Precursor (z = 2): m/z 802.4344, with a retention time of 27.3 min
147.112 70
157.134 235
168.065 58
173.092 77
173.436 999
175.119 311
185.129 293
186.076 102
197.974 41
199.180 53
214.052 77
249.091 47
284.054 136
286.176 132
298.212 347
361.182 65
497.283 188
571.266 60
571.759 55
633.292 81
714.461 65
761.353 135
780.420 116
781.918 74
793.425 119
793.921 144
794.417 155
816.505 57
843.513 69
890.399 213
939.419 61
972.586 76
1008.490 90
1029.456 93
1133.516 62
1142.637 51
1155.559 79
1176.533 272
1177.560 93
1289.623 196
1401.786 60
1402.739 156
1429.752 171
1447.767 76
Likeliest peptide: AILLFREQGNTGER
Chance of being right: 99%
PTMs: none | Elemental formula: C69H114N22O22 | Precursor error: +4.0 ppm | Intensity explained: 49% | Bond coverage: 8 of 13 | Protein's organism: Clostridioides difficile | Neutral mass: 1602.854 Da
Labelled peaks: {"a2+": 157.134, "y1+": 175.119, "b2+": 185.129, "b3+": 298.212, "y3+": 361.182, "y6+": 633.292, "b6+": 714.461, "y7+": 761.353, "p-H2O++": 793.425, "p-NH3++": 793.921, "p-NH3++ isotope": 794.417, "b7+": 843.513, "y8+": 890.399, "y9-NH3+": 1029.456, "b10+": 1142.637, "y10-NH3+": 1176.533, "y11-NH3+": 1289.623, "b13+": 1429.752}

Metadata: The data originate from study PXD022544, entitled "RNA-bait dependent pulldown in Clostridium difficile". Sample from Clostridioides difficile 630. Proteins were subjected to digestion with trypsin. Spectra from Orbitrap Fusion, fragmentation method HCD.